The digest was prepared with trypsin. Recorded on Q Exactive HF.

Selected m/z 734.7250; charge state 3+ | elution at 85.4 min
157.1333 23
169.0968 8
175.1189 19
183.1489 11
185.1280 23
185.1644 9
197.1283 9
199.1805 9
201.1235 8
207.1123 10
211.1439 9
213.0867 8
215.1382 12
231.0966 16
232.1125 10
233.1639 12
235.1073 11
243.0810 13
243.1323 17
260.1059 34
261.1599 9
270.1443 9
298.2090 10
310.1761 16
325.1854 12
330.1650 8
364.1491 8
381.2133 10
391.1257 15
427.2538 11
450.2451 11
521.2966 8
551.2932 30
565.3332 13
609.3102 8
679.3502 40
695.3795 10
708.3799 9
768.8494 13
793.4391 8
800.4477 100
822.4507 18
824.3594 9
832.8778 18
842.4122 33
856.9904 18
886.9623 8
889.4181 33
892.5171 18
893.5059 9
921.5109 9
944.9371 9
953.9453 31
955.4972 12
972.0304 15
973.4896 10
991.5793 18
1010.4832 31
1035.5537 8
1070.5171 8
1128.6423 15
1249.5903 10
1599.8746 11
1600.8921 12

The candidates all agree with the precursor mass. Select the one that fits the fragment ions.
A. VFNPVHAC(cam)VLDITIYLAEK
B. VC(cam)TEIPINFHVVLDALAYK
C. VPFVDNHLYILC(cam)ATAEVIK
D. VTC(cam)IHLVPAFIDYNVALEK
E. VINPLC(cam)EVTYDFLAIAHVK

B

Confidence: almost certain, 99%
Peak labels: 232.1125 (a2) | 260.1059 (b2) | 310.1761 (y2) | 325.1854 (int(PIN)) | 381.2133 (y3) | 391.1257 (int(C(cam)TE)) | 427.2538 (int(VVLD)) | 565.3332 (y5) | 609.3102 (int(PINFH)) | 695.3795 (y12²⁺) | 708.3799 (int(PINFHV)) | 793.4391 (y7) | 800.4477 (y14²⁺) | 856.9904 (y15²⁺) | 892.5171 (y8) | 921.5109 (y16²⁺) | 972.0304 (y17²⁺) | 991.5793 (y9) | 1128.6423 (y10) | 1599.8746 (y14)